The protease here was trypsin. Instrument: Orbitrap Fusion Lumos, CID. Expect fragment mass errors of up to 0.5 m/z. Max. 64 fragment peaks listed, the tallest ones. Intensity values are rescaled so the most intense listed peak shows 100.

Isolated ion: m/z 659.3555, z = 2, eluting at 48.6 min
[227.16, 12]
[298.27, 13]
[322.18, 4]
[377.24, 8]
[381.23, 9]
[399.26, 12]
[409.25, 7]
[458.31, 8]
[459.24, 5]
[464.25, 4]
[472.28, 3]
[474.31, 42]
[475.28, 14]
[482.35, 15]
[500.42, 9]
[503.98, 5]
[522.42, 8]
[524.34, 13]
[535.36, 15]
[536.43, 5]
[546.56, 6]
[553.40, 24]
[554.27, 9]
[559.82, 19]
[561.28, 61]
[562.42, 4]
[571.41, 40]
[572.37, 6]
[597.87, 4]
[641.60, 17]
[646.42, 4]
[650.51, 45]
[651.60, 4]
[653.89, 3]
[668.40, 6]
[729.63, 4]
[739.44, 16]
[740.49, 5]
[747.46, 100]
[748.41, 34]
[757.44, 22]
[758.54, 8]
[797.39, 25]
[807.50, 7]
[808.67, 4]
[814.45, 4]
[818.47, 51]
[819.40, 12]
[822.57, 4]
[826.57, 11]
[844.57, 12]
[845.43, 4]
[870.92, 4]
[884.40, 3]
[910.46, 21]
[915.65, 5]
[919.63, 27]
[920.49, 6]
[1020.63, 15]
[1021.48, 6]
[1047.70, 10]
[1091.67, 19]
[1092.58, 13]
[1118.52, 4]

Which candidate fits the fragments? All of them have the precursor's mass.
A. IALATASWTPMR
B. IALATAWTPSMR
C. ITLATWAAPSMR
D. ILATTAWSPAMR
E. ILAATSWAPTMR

The answer is D.

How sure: near certain
Identified fragments:
y6: 747.46
y5: 561.28
y7: 818.47
prec-H2O++: 650.51
y4: 474.31
b6: 571.41
y6 13C: 748.41
y8: 919.63
b6-H2O: 553.40
b7: 757.44
y10: 1091.67
b7-H2O: 739.44
y9: 1020.63
b5-H2O: 482.35
y4 13C: 475.28
b3: 298.27
y10 13C: 1092.58
b8: 844.57
b2: 227.16
y7 13C: 819.40
b4: 399.26
b8-H2O: 826.57
b6-H2O 13C: 554.27
b4-H2O: 381.23
b5: 500.42
y3: 377.24
b7 13C: 758.54
y9 13C: 1021.48
y10++: 546.56
y8 13C: 920.49
b6 13C: 572.37
b8 13C: 845.43
y5 13C: 562.42
a5: 472.28